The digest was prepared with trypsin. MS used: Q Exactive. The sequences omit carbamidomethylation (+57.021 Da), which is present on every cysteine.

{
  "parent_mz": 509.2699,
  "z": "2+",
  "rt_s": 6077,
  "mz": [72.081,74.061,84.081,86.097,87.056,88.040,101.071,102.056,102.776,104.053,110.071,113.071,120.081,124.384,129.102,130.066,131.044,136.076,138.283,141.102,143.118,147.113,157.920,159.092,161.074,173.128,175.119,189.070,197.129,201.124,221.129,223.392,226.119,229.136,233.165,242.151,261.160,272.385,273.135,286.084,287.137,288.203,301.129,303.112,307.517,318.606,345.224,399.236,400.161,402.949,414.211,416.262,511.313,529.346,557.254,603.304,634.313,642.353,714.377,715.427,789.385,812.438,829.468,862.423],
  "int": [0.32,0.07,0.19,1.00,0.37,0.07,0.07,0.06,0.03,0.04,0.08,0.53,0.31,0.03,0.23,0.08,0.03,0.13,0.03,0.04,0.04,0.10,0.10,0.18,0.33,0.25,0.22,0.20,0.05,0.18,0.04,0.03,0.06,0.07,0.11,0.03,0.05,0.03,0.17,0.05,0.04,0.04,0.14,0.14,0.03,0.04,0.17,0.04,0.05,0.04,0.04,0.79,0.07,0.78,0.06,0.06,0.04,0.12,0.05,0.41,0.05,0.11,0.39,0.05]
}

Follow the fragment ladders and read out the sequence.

The precursor has m/z 509.2699 and charge 2+, which gives a neutral mass of 1016.525 Da.

y series, C-terminal end first, starting from the mass of water plus a proton (19.018):
y1 175.119: +156.101 = R
y2 288.203: +113.084 = L/I
y3 345.224: +57.021 = G
y4 416.262: +71.038 = A
y5 529.346: +113.084 = L/I
y6 715.427: +186.081 = W
y7 829.468: +114.041 = N
Last y ion to MH+: 188.06 = a gap (could be G + M, or S + T, in either order)

b ladder, starting at 1.007 for a proton, read from the N-terminus:
b2 189.070: +188.063 = a gap (could be G + M, or S + T, in either order)
b3 303.112: +114.042 = N

That gives [gap 188.063]NWLAGLR; these steps do not settle the rest. Read L as L or I.

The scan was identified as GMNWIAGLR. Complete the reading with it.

GM accounts for the 188.063 gap (calc. 188.062).
Calculated mass 1016.523 Da; observed 1016.525 Da.

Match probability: 99%
Annotated peaks: 86.097 -> imm(L/I), 87.056 -> imm(N), 104.053 -> imm(M), 159.092 -> imm(W), 161.074 -> a2, 175.119 -> y1, 189.070 -> b2, 242.151 -> int(IAG), 273.135 -> int(NW-CO), 286.084 -> b3-NH3, 288.203 -> y2, 301.129 -> int(NW), 303.112 -> b3, 345.224 -> y3, 399.236 -> y4-NH3, 414.211 -> int(NWI), 416.262 -> y4, 529.346 -> y5, 715.427 -> y6, 812.438 -> y7-NH3, 829.468 -> y7